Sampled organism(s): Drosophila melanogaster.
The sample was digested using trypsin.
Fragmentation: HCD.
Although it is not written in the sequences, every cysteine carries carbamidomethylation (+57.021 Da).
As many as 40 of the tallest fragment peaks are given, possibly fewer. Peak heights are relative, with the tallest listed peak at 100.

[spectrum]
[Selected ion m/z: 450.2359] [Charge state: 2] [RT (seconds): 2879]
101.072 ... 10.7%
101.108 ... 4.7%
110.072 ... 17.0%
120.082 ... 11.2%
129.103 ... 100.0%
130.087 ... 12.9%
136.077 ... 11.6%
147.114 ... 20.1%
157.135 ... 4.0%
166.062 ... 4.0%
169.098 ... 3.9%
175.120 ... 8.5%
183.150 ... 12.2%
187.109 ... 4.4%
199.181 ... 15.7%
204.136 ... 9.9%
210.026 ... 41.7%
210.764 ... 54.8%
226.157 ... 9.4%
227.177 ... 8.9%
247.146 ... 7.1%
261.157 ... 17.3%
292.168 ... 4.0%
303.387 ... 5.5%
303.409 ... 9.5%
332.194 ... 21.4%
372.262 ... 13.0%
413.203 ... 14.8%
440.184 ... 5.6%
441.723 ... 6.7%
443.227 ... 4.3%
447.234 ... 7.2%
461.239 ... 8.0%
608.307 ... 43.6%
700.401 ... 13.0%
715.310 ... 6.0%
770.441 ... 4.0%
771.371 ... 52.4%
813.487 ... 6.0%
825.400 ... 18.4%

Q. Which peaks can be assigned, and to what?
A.
mz,ion
101.11,a1
120.08,imm(F)
129.10,y1-H2O
130.09,y1-NH3
136.08,imm(Y)
147.11,y1
187.11,y2-NH3
204.14,y2
261.16,y3
292.17,b2
332.19,y4
440.18,internal-YFE
441.72,precursor-NH3++
443.23,y5-H2O
461.24,y5
608.31,y6
771.37,y7

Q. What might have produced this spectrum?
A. KYFEAGGK (confidence 0.99)